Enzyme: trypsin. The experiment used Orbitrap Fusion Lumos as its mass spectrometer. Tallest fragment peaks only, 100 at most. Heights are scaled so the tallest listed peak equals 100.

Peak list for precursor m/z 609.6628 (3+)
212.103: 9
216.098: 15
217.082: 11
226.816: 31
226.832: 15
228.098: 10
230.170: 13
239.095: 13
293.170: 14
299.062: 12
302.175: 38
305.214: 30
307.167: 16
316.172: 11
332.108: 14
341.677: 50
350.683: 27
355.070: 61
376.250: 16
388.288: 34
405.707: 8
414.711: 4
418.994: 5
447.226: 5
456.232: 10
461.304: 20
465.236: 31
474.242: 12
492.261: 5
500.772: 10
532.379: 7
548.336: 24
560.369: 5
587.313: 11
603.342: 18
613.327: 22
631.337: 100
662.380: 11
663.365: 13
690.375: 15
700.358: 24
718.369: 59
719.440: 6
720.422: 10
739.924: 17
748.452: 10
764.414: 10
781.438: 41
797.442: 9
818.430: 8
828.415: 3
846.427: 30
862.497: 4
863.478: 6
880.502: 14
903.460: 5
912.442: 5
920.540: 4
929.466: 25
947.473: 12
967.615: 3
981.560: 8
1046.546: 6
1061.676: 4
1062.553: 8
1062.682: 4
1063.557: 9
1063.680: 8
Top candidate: (tmtpro)-AN(-nh3)GTSQTVK(tmtpro)DNT
Confidence: 0.70
Other candidates: anything else (0.30)
Annotated peaks:
ion	m/z
b4	631.337
b5	718.369
y4	781.438
whole tag	305.214
b6	846.427
b7-H2O	929.466
b5-H2O	700.358
b4-H2O	613.327
a4	603.342
b9^2	739.924
b1	376.250
a5	690.375
y2-H2O	216.098
y5	880.502
y3-NH3	332.108
b7	947.473
int K(tmtpro)DN	662.380
y2-NH3	217.082
y4-NH3	764.414
int TVK(tmtpro)D	748.452
b10^2	797.442
y6	981.560
a6	818.430
y5-NH3	863.478
b8	1046.546
y5-H2O	862.497
b6-H2O	828.415